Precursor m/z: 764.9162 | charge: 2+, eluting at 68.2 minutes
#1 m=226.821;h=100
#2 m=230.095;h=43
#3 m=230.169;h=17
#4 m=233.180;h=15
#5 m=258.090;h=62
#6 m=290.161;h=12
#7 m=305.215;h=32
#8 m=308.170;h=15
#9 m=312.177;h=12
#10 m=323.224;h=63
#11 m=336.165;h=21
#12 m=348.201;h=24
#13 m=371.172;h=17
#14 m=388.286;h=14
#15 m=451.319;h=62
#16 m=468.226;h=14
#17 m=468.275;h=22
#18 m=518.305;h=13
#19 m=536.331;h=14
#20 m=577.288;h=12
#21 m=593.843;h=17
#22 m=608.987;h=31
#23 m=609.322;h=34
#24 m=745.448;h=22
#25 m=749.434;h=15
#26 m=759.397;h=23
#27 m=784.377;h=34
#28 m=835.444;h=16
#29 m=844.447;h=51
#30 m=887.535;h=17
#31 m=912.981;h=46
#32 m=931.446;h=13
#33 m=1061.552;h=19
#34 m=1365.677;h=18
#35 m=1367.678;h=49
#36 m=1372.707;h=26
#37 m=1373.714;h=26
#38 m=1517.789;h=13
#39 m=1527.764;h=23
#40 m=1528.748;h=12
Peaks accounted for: 305.215: cleaved tag, 451.319: y1+, 468.275: b1+, 745.448: y3+, 784.377: b5+, 931.446: b6+, 1061.552: y7+
Peptide candidates:
- (tmtpro)-YGSGN(deam)FFK(tmtpro) (0.95)
Mods: a TMTpro tag on the N-terminus, deamidation on N5 and a TMTpro tag on K8
Elemental formula: C60[13C]14H107N11[15N]4O19
Calculated monoisotopic mass: 1527.8219 Da
Precursor mass error: -2.6 ppm
Explained intensity: 19%
Backbone bonds with an ion: 4 of 7
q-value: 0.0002
Protein: YCE I like family protein (Bd2001, Q6MLK7)
Taxon: Bdellovibrio bacteriovorus

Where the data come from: Proteins were cut into peptides with trypsin. For these measurements the instrument was Orbitrap Fusion Lumos.